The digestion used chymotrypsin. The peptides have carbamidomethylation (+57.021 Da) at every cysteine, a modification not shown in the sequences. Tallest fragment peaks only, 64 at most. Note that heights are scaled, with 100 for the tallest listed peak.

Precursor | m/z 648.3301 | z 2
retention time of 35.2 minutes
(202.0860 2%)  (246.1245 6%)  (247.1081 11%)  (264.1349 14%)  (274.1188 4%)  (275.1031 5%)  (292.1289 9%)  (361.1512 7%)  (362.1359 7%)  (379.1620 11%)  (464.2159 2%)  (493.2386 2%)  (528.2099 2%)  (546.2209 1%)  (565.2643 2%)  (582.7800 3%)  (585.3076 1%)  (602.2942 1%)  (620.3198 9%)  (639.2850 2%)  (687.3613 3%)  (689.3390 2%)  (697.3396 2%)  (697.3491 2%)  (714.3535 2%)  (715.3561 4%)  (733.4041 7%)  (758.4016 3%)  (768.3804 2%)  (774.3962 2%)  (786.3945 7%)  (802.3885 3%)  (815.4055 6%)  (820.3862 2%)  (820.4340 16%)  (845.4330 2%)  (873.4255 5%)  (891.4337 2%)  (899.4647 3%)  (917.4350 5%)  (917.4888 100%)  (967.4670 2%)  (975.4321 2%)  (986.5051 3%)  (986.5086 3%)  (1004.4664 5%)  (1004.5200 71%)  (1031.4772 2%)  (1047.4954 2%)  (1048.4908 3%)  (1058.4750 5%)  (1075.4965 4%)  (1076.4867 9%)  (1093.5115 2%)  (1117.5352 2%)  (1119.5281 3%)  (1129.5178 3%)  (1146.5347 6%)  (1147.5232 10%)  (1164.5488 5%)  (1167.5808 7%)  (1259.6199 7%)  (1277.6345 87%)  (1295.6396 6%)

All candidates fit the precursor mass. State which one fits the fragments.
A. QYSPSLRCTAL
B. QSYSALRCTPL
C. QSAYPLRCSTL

Candidate A.

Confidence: firm
Peak annotations: y4 (464.2159); y5 (620.3198); y6 (733.4041); y7 (820.4340); y8 (917.4888); y9 (1004.5200); y10 (1167.5808); b2 (292.1289); b3 (379.1620); b9 (1093.5115); b10 (1164.5488); b10^2 (582.7800); y9-H2O (986.5086); b2-H2O (274.1188); b2-NH3 (275.1031); b3-H2O (361.1512); b3-NH3 (362.1359); b5-NH3 (546.2209); b7-NH3 (815.4055); b8-NH3 (975.4321); b9-H2O (1075.4965); b9-NH3 (1076.4867); b10-H2O (1146.5347); b10-NH3 (1147.5232); a2 (264.1349); prec (1295.6396); PSLRCT internal (715.3561)